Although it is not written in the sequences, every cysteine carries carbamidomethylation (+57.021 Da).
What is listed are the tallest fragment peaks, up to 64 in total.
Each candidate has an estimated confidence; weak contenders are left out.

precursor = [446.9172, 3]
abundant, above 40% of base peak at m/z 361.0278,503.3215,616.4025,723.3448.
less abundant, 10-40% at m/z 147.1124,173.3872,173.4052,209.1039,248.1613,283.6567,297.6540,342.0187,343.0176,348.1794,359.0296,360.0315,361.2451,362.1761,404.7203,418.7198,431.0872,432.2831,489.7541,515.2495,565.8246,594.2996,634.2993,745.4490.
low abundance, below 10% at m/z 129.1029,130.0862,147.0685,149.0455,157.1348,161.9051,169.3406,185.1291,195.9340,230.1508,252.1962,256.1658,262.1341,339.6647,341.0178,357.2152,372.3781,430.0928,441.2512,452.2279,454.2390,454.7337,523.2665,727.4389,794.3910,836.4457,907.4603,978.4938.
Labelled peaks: [(147.1124, "y1 +K"), (248.1613, "y2 +T"), (361.2451, "y3 +I"), (432.2831, "y4 +A"), (503.3215, "y5 +A"), (616.4025, "y6 +I"), (745.4490, "y7 +E"), (565.8246, "y11++"), (209.1039, "b2 +AH"), (452.2279, "b4 +KD"), (523.2665, "b5 +A"), (262.1341, "b5++"), (594.2996, "b6 +A"), (297.6540, "b6++"), (723.3448, "b7 +E"), (362.1761, "b7++"), (418.7198, "b8++ +I"), (907.4603, "b9 +A"), (454.2390, "b9++"), (978.4938, "b10 +A"), (489.7541, "b10++"), (129.1029, "y1-H2O"), (130.0862, "y1-NH3"), (230.1508, "y2-H2O"), (727.4389, "y7-H2O"), (157.1348, "int. IA-CO"), (185.1291, "int. IA"), (256.1658, "int. IAA"), (357.2152, "int. AAIT")]
Potential peptides:
#1 AHKDAAEIAAITK (confidence 99%)
PTMs: none; Theoretical neutral mass: 1337.7303 Da; Error: -0.4 ppm; Matched intensity: 60%; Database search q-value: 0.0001; Organism: Ferrimicrobium acidiphilum; Neutral mass: 1337.730 Da; Residues the ladder does not order: A1-H2, K3-D4

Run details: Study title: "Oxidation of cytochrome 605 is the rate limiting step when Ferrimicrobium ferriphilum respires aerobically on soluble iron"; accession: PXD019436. Sampled organism(s): Ferrimicrobium acidiphilum DSM 19497. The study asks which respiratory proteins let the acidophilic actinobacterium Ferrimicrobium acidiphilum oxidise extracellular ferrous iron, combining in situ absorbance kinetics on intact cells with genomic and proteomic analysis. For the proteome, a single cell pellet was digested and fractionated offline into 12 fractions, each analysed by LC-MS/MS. Recorded for this sample: run type: fraction series; strain: DSM 19497; material: cells; fraction: basic reverse phase fraction 05. Enzymatic digestion was performed using trypsin. The spectra come from Orbitrap Fusion, and fragmentation was by HCD.